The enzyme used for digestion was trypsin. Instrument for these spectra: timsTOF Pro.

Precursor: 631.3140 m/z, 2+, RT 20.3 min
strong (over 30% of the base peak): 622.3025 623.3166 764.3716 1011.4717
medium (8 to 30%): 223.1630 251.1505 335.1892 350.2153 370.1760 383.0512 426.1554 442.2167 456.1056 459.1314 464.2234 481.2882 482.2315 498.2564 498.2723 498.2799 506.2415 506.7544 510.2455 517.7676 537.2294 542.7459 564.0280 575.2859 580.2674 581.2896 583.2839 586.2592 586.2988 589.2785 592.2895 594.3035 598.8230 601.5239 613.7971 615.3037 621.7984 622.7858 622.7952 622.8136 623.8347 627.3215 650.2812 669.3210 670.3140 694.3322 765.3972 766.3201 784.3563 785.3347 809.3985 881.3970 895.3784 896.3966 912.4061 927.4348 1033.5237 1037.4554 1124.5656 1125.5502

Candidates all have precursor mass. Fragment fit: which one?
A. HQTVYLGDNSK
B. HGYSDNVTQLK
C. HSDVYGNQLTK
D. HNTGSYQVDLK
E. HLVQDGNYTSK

E, HLVQDGNYTSK.

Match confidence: very high, 99%
Annotated peaks: 251.1505 (b2), 335.1892 (y3), 350.2153 (b3), 464.2234 (b8 2+), 498.2564 (y4), 506.2415 (y9 2+), 575.2859 (b5-H2O), 622.3025 (parent-H2O 2+), 622.7952 (parent-NH3 2+), 669.3210 (y6), 764.3716 (b7), 784.3563 (y7), 895.3784 (y8-NH3), 912.4061 (y8), 927.4348 (b8), 1011.4717 (y9), 1124.5656 (y10)